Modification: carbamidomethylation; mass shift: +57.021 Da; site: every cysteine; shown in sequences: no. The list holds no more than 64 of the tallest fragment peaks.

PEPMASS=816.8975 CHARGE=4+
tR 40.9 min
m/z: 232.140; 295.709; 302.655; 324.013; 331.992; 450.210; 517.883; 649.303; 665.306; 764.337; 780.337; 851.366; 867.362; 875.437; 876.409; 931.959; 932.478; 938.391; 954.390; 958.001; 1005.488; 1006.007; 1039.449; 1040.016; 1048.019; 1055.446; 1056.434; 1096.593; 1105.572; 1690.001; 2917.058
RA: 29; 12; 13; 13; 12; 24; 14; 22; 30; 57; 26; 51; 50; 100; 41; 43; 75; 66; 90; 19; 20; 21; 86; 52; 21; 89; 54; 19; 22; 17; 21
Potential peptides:
1) IRPQTIAAEDTLHDMGIFSITSSDSQAM(+15.99)GR, 90%
PTMs: oxidation on M28; Error: +1.8 ppm; Bonds covered: 9 of 29; Source protein: Urease subunit beta (ureB, P69996); Protein positions: 339-368; Species: Helicobacter pylori
Explained peaks:
m/z 232.140: y2
m/z 450.210: y4
m/z 665.306: y6
m/z 780.337: y7
m/z 867.362: y8
m/z 875.437: b16^2+
m/z 931.959: b17^2+
m/z 954.390: y9
m/z 1040.016: b19-H2O^2+
m/z 1055.446: y10
m/z 1105.572: b20^2+

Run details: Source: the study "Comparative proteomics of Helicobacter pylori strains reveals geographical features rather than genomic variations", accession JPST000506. Sample details: organism: Helicobacter pylori. Cleaved with trypsin.